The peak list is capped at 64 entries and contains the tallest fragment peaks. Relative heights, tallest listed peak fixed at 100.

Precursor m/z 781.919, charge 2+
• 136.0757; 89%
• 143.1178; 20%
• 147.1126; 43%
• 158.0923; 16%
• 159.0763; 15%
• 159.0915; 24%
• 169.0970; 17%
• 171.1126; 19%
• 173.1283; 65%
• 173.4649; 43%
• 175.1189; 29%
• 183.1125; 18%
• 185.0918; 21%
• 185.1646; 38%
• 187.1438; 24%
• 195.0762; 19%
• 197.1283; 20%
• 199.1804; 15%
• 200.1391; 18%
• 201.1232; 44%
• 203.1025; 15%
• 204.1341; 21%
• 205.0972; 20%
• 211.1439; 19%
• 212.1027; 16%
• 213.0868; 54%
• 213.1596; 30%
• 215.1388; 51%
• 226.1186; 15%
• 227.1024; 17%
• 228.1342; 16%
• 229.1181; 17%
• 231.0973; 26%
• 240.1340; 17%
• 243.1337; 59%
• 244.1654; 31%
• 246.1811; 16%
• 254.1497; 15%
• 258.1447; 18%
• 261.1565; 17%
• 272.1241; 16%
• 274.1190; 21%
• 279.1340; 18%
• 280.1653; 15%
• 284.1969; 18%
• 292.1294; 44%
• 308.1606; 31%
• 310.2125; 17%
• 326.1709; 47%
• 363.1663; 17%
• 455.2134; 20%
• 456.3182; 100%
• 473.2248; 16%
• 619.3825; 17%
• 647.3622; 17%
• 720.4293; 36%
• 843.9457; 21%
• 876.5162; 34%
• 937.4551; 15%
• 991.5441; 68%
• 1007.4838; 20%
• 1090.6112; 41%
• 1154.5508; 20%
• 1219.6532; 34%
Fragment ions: 147.1126 [y1 +K] | 246.1811 [y2 +V] | 456.3182 [y4 +PL] | 619.3825 [y5 +Y] | 720.4293 [y6 +T] | 876.5162 [y8 +GV] | 991.5441 [y9 +D] | 1090.6112 [y10 +V] | 1219.6532 [y11 +E] | 231.0973 [b2 +ET] | 473.2248 [b4 +IE] | 213.0868 [b2-18] | 326.1709 [b3-18] | 455.2134 [b4-18] | 203.1025 [a2] | 240.1340 [int. GVT-18] | 258.1447 [int. GVT] | 272.1241 [int. VDG] | 310.2125 [int. PLV] | 136.0757 [immonium Y]
Shortlist:
#1 ETIEVDGVTYPLVK | 99%
Mods: none | Formula: C71H115N15O24 | Monoisotopic mass: 1561.8239 Da | Residues whose order the peaks leave open: E1-T2, G7-V8, P11-L12

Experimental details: The sample: organism: mouse gut microbiome with Escherichia coli spike-in; material: feces peptides spiked with E. coli peptides; treatment: 13C-labeled E. coli peptide spike-in; dose: 2 atom% 13C. Protein digestion was performed with trypsin. Mass spectrometer Orbitrap Fusion, fragmentation HCD.